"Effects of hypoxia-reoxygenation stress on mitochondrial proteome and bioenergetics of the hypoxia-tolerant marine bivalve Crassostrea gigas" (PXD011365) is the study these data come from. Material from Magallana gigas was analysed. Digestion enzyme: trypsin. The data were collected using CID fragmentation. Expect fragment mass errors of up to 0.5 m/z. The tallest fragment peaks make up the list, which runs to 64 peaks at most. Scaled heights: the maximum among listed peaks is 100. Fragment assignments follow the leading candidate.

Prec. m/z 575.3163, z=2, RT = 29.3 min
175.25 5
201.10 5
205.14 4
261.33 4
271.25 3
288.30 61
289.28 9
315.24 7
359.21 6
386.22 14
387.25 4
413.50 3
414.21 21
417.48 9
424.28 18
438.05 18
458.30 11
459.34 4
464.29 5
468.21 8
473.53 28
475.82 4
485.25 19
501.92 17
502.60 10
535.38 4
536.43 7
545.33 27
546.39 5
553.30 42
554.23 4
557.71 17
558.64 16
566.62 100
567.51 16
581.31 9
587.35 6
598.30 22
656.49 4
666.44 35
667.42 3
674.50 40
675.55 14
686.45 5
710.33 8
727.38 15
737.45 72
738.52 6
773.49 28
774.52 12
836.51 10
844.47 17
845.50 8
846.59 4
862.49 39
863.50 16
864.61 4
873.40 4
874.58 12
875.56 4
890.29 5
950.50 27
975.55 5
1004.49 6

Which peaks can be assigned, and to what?
y1 +R (175.25), y2 +L (288.30), y4 +KE (545.33), y5 +E (674.50), y6 +V (773.49), y7 +T (874.58), y7 2+ (438.05), y8 2+ +A (473.53), y9 2+ +G (501.92), b2 +FG (205.14), b8 (862.49), b9 +L (975.55), y2-NH3 (271.25), y5-H2O (656.49), b4-H2O (359.21), b5-H2O (458.30), b6-H2O (587.35), b8-H2O (844.47), prec-H2O 2+ (566.62), b5-H2O isotope (459.34), y4 isotope (546.39), y5 isotope (675.55), y6 isotope (774.52), b8 isotope (863.50), y7 isotope (875.56)

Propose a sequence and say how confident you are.
FGATVEKELR (99%)

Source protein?
Succinate-semialdehyde dehydrogenase, mitochondrial (CGI_10008392, K1PV02), residues 346 to 355 (other genes whose proteins hold it: 3).